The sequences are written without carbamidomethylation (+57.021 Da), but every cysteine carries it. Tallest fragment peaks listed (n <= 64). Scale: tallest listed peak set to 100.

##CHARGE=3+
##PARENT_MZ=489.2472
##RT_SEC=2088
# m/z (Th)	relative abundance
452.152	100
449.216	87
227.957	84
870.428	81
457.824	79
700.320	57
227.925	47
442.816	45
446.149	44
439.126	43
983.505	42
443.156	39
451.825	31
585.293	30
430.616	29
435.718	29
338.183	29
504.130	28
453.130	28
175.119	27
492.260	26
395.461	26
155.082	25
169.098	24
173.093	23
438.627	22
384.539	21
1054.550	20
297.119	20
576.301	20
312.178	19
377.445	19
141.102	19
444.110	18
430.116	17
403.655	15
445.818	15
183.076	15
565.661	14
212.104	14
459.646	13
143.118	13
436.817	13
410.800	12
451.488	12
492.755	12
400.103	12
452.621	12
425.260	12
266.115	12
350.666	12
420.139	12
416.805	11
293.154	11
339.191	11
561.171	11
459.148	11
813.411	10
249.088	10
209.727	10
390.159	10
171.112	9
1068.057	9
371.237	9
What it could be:
  EANPALGIDCLHR (0.99)
Mods: only the fixed ones
Chemical formula: C61H100N20O20S
Theoretical neutral mass: 1464.7143 Da
Share of listed intensity explained: 29%
Backbone bonds with an ion: 10 of 12
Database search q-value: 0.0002
Measured neutral mass: 1464.720 Da
Fragment annotation:
175.119: y1
312.178: y2
425.260: y3
585.293: y4
293.154: y4++
700.320: y5
350.666: y5++
813.411: y6
870.428: y7
435.718: y7++
983.505: y8
492.260: y8++
1054.550: y9
576.301: y10++
384.539: y10+++
183.076: b2-H2O
297.119: b3-H2O
173.093: a2

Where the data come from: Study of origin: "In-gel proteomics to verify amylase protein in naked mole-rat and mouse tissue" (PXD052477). Organisms in this study: Mus musculus and Heterocephalus glaber. Conditions of this sample: extract: in-gel tryptic digest. The enzyme used for digestion was trypsin. Note that the data were acquired on Orbitrap Exploris 480 with HCD fragmentation.